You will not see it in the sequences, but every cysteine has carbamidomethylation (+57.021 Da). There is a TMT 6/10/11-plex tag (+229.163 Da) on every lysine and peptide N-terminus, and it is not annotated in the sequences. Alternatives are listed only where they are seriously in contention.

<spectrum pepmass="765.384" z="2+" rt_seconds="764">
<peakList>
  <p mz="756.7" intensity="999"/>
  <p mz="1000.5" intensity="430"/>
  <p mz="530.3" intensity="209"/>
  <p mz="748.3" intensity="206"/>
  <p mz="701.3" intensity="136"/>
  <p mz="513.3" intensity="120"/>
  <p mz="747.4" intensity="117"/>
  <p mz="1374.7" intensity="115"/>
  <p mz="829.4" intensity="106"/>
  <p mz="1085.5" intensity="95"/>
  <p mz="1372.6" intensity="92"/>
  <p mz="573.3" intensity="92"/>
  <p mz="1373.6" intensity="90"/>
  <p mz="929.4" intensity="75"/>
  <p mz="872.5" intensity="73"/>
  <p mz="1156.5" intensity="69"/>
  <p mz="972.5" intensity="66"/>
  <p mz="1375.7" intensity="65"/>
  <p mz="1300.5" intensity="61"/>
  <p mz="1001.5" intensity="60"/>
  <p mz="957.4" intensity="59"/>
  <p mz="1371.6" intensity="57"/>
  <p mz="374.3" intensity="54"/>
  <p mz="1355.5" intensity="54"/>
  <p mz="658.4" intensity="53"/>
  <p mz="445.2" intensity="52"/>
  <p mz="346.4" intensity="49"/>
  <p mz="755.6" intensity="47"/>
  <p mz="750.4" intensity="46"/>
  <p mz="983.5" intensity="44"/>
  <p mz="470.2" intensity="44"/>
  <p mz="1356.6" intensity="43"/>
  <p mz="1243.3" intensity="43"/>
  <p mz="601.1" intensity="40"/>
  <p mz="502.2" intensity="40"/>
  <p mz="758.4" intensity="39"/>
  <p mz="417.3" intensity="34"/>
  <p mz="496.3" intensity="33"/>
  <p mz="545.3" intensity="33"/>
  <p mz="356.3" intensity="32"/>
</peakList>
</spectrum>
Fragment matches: 530.3 (y5), 658.4 (y7 +GA), 829.4 (y9 +GN), 957.4 (y10 +Q), 1085.5 (y12 +GA), 374.3 (b2 +GS), 445.2 (b3 +A), 502.2 (b4 +G), 573.3 (b5 +A), 701.3 (b6 +Q), 758.4 (b7 +G), 872.5 (b8 +N), 929.4 (b9 +G), 1000.5 (b10 +A), 1355.5 (b14), 513.3 (y5-NH3), 470.2 (y10-H2O^2), 356.3 (b2-H2O), 983.5 (b10-NH3), 417.3 (a3), 545.3 (a5), 972.5 (a10), 756.7 (prec-H2O^2), 1001.5 (b10 M+1), 1356.6 (b14 M+1)
Top hit: GSAGAQGNGAPSGNR [99%]
PTMs: only the fixed ones
Formula: C57[13C]4H101N22[15N]O23
Intensity explained: 73%
Bond coverage: 10 of 14
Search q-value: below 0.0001
From protein: Adiponectin receptor protein 1 (Adipor1, Q91VH1)
Organism: Mus musculus
Precursor neutral mass: 1528.753 Da
Residues the ladder does not order: G1-S2, P11-N14

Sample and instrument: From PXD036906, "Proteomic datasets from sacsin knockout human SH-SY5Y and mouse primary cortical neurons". The analysed material came from Mus musculus. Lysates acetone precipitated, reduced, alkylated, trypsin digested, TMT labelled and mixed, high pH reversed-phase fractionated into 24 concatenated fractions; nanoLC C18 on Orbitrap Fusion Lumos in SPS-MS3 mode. For digestion, trypsin was used. Precursor fragmentation: CID. Fragment tolerance: 0.5 m/z.